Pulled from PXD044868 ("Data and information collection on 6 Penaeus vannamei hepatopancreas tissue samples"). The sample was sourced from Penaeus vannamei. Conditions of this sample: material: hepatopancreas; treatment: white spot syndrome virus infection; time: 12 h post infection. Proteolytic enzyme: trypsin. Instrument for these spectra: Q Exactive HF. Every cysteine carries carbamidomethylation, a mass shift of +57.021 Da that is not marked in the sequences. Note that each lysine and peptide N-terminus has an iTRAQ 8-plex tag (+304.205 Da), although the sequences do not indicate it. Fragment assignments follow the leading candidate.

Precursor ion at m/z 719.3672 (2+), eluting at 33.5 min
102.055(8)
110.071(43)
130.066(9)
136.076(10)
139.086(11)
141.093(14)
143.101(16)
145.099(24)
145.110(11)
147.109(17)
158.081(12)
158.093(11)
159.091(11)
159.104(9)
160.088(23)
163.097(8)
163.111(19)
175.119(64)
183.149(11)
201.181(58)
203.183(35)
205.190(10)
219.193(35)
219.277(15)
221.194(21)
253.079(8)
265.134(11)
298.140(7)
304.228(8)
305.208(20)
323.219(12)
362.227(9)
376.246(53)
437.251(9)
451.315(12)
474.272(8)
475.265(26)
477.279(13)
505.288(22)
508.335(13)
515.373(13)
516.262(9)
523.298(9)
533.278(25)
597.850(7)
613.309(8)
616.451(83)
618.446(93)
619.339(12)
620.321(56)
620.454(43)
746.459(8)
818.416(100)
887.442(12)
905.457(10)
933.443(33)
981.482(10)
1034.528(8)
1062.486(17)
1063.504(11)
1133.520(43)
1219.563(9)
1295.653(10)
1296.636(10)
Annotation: y1 175.119, y4 533.278, y7 818.416, y8 933.443, y9 1062.486, b1 376.246, b2 505.288, b3 620.321, b6 905.457, y1-NH3 158.093, y4-NH3 516.262, b6-H2O 887.442, imm(E) 102.055, imm(W) 159.091
Interpretation: AEN(deam)VGEWTAR [0.99]
Mods: deamidation on N3 | Chemical formula: C55[13C]7H96N17[15N]O21 | Mass error: -0.3 ppm | Explained intensity: 31% | Bonds covered: 5 of 9 | Organism: Penaeus vannamei | Order not shown by the fragments: V4-E6, W7-A9